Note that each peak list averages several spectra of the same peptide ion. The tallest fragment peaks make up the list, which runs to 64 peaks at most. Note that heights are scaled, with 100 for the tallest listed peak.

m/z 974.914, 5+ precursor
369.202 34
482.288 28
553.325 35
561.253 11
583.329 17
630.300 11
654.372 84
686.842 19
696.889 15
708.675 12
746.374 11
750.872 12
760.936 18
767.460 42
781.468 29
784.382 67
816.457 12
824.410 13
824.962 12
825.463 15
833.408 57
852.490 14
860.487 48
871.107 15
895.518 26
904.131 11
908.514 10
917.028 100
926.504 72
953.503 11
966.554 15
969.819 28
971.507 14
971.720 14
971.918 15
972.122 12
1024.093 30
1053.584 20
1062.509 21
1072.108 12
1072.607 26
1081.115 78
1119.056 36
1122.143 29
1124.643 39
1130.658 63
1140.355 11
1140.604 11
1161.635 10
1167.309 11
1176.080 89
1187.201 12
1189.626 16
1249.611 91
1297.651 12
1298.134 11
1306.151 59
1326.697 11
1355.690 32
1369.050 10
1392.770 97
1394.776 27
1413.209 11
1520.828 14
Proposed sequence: WKMDGNKQEAALGAGAAHSEALNFIVNTILAQKPELSAQLTAIGHR [99%]
Modified residues: none; Elemental formula: C214H345N63O65S; Calculated mass: 4869.5348 Da; Bond coverage: 24 of 45; Protein: Acetate kinase (ackA, P0A6A3); Protein positions: 46-91; Species: Escherichia coli; Order not shown by the fragments: W1-D4, G5-A11, G13-A14, G15-A21, T28-I29, P34-L36, G44-R46
Peak annotations: y3 at 369.202, y4 at 482.288, y5 at 553.325, b4 at 561.253, b11 2+ at 630.300, y6 at 654.372, b12 2+ at 686.842, y13 2+ at 696.889, b21 3+ at 708.675, b22 3+ at 746.374, b14 2+ at 750.872, y14 2+ at 760.936, y7 at 767.460, b23 3+ at 784.382, y15-NH3 2+ at 816.457, y15 2+ at 824.962, y15 2+ iso1 at 825.463, b24 3+ at 833.408, y16 2+ at 860.487, b25 3+ at 871.107, y8 at 895.518, b26 3+ at 904.131, y17-NH3 2+ at 908.514, y17 2+ at 917.028, y9 at 966.554, prec-NH3 5+ at 971.507, prec-NH3 5+ iso1 at 971.720, prec-NH3 5+ iso2 at 971.918, prec-NH3 5+ iso3 at 972.122, y19 2+ at 1024.093, y10 at 1053.584, b21 2+ at 1062.509, y20-H2O 2+ at 1072.108, y20-NH3 2+ at 1072.607, y20 2+ at 1081.115, b22 2+ at 1119.056, y21-NH3 2+ at 1122.143, y21 2+ at 1130.658, b23 2+ at 1176.080, y22 2+ at 1187.201, b24 2+ at 1249.611, b25-NH3 2+ at 1297.651, b25-NH3 2+ iso1 at 1298.134, b25 2+ at 1306.151, b26 2+ at 1355.690, y13 at 1392.770

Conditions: The sample derives from Escherichia coli. The fragmentation method was HCD.